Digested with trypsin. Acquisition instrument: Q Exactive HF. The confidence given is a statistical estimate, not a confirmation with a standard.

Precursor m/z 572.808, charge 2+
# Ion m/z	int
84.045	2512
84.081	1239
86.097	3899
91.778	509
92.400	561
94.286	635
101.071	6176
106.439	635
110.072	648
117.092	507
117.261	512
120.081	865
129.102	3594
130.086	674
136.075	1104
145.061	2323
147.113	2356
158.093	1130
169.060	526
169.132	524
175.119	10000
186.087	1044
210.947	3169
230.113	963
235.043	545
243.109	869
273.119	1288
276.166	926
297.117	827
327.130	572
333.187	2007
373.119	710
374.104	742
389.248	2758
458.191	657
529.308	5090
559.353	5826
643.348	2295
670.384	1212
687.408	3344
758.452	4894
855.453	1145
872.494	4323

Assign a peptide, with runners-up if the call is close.
SGQNAQGILTR
Confidence: very high, 99%
Lower-ranked matches: none in contention

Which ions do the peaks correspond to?
84.05 [imm(Q-NH3)], 86.10 [imm(L/I)], 101.07 [imm(Q)], 145.06 [b2], 158.09 [y1-NH3], 175.12 [y1], 186.09 [internal GQ], 243.11 [internal QN], 273.12 [b3], 276.17 [y2], 389.25 [y3], 458.19 [b5], 559.35 [y5], 670.38 [y6-NH3], 687.41 [y6], 758.45 [y7], 855.45 [y8-NH3], 872.49 [y8]

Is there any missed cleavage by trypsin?
None.

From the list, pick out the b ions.
b2, b3 and b5.

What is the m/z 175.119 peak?
m/z 175.119: y1, the last residue (R), charge 1+.